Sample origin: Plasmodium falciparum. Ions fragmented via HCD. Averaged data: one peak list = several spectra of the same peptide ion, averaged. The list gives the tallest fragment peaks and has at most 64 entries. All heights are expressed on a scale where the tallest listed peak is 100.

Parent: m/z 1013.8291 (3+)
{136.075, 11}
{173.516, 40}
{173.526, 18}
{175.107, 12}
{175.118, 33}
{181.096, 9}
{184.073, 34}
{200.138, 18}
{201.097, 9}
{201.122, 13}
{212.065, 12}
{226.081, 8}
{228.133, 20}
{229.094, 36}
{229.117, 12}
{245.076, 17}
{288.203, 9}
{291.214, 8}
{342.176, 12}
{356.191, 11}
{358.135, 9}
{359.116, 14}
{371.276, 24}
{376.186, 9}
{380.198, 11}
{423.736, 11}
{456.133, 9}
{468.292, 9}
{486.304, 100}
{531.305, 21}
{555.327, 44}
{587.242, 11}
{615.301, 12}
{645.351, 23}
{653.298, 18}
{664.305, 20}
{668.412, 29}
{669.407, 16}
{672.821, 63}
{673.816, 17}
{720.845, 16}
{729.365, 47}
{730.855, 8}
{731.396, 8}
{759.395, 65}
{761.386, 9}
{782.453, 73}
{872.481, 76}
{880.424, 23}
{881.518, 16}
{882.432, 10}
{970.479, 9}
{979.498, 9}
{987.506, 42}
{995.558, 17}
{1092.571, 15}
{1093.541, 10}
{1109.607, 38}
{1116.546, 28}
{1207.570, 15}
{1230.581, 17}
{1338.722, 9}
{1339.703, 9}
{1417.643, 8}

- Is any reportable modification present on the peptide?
  Yes. What should be reported: an iTRAQ 4-plex tag on the N-terminus, carbamidomethylation on C3 and phosphorylation on S20.

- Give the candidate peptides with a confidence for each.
  (itraq4)-LLC(cam)NNIDENNLFDINNVNLS(ph)PTLR
Certainty: confident, 98%

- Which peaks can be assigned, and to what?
  486.304  y4
872.481  b6
782.453  y7-H3PO4
759.395  b5
555.327  y5-H3PO4
987.506  b7
1109.607  y10-H3PO4
229.094  int(NN)
175.118  y1
668.412  y6-H3PO4
1116.546  b8
371.276  b2
645.351  b4
880.424  y7
531.305  b3
228.133  int(NI)
653.298  y5
200.138  int(NI-CO)
245.076  int(DE)
995.558  y9-H3PO4
1230.581  b9
669.407  y6-H3PO4 M+1
881.518  y8-H3PO4
1207.570  y10
359.116  int(DEN)
201.122  int(ID-CO)
342.176  int(NNI)
229.117  int(ID)
1093.541  y9
288.203  y2
201.097  int(NN-CO)
970.479  b7-NH3
468.292  y4-H2O
979.498  y8
358.135  int(ENN)
376.186  int(LFD)
731.396  a5

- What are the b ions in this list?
  b2, b3, b4, b5, b6, b7, b8 and b9.